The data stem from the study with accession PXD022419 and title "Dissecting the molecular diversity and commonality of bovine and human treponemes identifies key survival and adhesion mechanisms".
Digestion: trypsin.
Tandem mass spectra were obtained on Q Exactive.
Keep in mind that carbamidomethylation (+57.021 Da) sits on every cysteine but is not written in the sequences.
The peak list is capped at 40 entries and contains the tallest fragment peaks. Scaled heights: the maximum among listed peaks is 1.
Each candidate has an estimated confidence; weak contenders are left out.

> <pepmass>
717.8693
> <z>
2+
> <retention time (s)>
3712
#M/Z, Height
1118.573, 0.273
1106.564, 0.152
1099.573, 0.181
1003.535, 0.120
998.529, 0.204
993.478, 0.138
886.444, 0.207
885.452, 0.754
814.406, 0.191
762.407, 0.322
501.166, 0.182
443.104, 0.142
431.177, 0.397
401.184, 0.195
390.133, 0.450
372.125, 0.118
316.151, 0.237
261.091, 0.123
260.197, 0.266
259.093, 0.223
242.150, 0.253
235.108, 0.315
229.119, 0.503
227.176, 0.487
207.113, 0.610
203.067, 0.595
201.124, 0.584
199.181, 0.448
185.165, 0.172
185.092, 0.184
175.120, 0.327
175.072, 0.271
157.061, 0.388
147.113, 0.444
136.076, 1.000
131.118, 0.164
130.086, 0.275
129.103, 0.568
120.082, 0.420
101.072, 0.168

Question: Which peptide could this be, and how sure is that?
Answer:
- AYTTIAEIYFSR 0.95

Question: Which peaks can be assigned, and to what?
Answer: 136.076 = immonium Y, 885.452 = y7, 207.113 = a2, 120.082 = immonium F, 175.120 = y1, 235.108 = b2, 998.529 = y8, 814.406 = y6, 1099.573 = y9
Further peaks fit a co-eluting peptide: SDLDLQMEEIIK/2 at m/z 717.37, with 147.113 = y1, 203.067 = b2, 260.197 = y2, 316.151 = b3, 431.177 = b4, 762.407 = y6, 1118.573 = y9